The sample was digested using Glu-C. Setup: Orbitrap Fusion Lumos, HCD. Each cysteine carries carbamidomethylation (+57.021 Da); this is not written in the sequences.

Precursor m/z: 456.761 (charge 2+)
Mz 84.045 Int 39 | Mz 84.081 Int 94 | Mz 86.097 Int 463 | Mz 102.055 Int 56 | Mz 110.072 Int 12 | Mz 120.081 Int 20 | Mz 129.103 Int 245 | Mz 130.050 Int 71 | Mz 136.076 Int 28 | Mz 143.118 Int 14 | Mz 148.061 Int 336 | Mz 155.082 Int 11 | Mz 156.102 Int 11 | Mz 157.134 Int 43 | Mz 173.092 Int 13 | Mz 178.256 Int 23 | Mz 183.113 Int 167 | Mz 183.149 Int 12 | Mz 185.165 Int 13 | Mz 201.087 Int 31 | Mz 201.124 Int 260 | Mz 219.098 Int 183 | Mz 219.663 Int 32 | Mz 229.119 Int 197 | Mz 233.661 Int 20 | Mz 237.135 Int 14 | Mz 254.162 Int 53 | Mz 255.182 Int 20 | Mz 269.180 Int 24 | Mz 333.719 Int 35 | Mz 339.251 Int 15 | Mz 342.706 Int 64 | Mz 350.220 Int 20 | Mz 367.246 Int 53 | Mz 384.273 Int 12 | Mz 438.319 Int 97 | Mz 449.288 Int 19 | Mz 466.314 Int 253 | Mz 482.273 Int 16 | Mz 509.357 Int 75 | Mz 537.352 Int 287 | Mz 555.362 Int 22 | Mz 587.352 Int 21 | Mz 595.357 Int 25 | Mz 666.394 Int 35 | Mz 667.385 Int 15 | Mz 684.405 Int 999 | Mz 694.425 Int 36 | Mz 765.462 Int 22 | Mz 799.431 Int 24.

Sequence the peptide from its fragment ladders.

The 2+ precursor at m/z 456.761 corresponds to a neutral mass of 911.507 Da.

y ladder (C-terminus first), start = water + proton (19.018):
y1 148.061: +129.043 = E
y2 219.098: +71.037 = A
y ion 587.352: +368.254 = a gap, left open
y ion 684.405: +97.053 = P
y ion 799.431: +115.026 = D
Last y ion to whole peptide (MH+): 113.08 = L/I

From the N-terminus, the b series, with one proton (1.007) as its origin:
b2 229.119: +228.112 = maybe D + L/I, or E + V, or M + P; order not shown
b4 482.273: +253.154 = maybe P + R; order not shown
b5 595.357: +113.084 = L/I
b6 694.425: +99.068 = V
b7 765.462: +71.037 = A
Beyond the last b ion, up to the whole peptide (MH+, less water): 129.04 = E

Given the precursor mass, the b ion at 482.273 and the y ion at 587.352 break bonds that are 156.10 apart: R

For the matched peptide, LDPRLVAE, the calculated mass is 911.508 Da. Caveat: nothing in these steps tells L from I.

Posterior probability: 99%
Fragment annotation: y1 = 148.06 | y2 = 219.10 | y5 = 587.35 | y6 = 684.41 | y6^2+ = 342.71 | y7 = 799.43 | b2 = 229.12 | b4 = 482.27 | b5 = 595.36 | b6 = 694.43 | b7 = 765.46 | y1-H2O = 130.05 | y2-H2O = 201.09 | y6-H2O = 666.39 | a2 = 201.12 | int. PR = 254.16 | int. PRL = 367.25 | int. PRLV = 466.31 | int. PRLVA = 537.35 | immonium E-H2O = 84.05 | immonium L/I = 86.10 | immonium E = 102.06